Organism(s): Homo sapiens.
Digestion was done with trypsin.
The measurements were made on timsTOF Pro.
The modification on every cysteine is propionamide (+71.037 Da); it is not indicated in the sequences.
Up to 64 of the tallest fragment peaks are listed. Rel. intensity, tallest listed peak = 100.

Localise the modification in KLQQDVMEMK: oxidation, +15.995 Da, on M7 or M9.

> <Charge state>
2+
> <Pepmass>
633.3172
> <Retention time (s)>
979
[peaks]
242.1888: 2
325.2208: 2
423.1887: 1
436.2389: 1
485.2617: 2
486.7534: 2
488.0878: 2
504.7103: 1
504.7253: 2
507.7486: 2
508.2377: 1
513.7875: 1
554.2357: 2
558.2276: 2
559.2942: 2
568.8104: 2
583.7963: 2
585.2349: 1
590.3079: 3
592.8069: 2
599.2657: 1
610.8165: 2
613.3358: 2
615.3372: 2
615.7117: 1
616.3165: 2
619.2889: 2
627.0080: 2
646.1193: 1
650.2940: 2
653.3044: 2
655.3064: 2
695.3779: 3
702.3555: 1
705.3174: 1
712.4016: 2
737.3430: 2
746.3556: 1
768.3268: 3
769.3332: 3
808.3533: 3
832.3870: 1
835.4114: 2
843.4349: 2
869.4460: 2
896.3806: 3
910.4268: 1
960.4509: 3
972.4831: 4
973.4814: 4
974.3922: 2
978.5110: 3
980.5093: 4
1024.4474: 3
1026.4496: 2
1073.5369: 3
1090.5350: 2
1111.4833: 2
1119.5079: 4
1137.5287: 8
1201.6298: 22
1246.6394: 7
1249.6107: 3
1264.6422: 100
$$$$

There is a fit between b8++ at 486.7534, b7+ at 843.4349 and b8+ at 972.4831 and M9, and none between b8++ at 486.7534, b7+ at 843.4349 and b8+ at 972.4831 and M7. The modification sits at M9, so the peptide is KLQQDVMEM(ox)K.

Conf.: 99%
Assignments: y3+ 423.1887, y4+ 554.2357, y5+ 653.3044, y6+ 768.3268, y7+ 896.3806, y8+ 1024.4474, y9+ 1137.5287, b2+ 242.1888, b5+ 613.3358, b6+ 712.4016, b7+ 843.4349, b8+ 972.4831, b8++ 486.7534, b9+ 1119.5079, y7-CH4SO+ 832.3870, y8-CH4SO+ 960.4509, y9-CH4SO+ 1073.5369, b6-NH3+ 695.3779, b8+ isotope 973.4814